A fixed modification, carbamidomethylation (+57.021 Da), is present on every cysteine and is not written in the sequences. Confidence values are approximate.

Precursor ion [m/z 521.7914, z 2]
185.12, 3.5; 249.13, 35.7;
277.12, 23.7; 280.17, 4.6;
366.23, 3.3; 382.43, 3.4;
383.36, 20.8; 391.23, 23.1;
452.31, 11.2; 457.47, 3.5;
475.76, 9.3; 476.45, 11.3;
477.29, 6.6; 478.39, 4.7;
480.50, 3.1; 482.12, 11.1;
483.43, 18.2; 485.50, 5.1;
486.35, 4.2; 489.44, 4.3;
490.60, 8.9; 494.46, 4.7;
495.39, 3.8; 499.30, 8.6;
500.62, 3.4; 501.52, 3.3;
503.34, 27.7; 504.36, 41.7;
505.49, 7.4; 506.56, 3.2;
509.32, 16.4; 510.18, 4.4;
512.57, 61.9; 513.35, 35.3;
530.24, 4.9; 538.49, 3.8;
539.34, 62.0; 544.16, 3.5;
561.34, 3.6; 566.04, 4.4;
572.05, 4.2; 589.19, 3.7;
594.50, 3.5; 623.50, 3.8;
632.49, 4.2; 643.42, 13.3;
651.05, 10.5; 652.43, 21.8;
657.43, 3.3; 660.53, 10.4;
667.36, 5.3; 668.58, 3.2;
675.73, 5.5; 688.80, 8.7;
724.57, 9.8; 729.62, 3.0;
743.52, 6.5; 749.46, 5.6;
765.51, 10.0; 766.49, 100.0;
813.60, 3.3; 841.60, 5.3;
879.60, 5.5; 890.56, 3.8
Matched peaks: 249.13 is a2 | 277.12 is b2 | 366.23 is y3-17 | 383.36 is y3 | 391.23 is b3 | 504.36 is b4 | 505.49 is b4 M+1 | 512.57 is prec-18^2 | 539.34 is y5 | 561.34 is b5 | 643.42 is b6-17 | 652.43 is y6 | 660.53 is b6 | 749.46 is y7-17 | 766.49 is y7 | 879.60 is y8
Proposed peptides:
1. YLNLGVNNK(+8) - uncertain, 50%
2. YLNIGVNNK(+8) - uncertain, 50%
Neutral mass: 1041.568 Da

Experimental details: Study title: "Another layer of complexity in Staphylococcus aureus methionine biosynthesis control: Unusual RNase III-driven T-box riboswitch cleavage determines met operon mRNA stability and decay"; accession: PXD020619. Source species: Staphylococcus aureus subsp. aureus str. Newman. For digestion, trypsin was used. The fragments were produced by CID. MS2 resolution: low (0.5 m/z tolerance).